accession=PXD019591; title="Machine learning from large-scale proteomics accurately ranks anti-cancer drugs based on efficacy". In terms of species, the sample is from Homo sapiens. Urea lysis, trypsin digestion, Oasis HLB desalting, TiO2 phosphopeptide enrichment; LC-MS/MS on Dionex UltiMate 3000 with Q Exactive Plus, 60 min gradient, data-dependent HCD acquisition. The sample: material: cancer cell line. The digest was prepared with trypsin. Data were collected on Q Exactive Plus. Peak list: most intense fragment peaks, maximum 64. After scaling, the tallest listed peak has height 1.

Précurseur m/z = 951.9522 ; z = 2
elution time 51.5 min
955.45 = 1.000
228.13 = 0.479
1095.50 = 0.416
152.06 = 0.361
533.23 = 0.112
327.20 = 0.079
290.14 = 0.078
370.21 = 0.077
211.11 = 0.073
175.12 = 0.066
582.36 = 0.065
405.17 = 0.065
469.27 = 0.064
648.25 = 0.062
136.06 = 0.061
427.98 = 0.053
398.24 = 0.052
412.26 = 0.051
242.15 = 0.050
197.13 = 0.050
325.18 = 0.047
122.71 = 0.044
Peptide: VQVAALQAS[Phospho]PPLDQDDR
Estimated probability: 0.99
PTMs: phosphorylation on S9
Elemental formula: C77H128N23O31P
Precursor mass error: +0.7 ppm
Share of listed intensity explained: 80%
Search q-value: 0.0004
Taxon: Homo sapiens
Matched peaks:
- 175.12: y1
- 290.14: y2
- 405.17: y3
- 533.23: y4
- 648.25: y5
- 955.45: y8
- 228.13: b2
- 327.20: b3
- 398.24: b4
- 469.27: b5
- 582.36: b6
- 1095.50: y10-H3PO4
- 211.11: b2-NH3
- 242.15: int(LQ)
- 370.21: int(QVAA)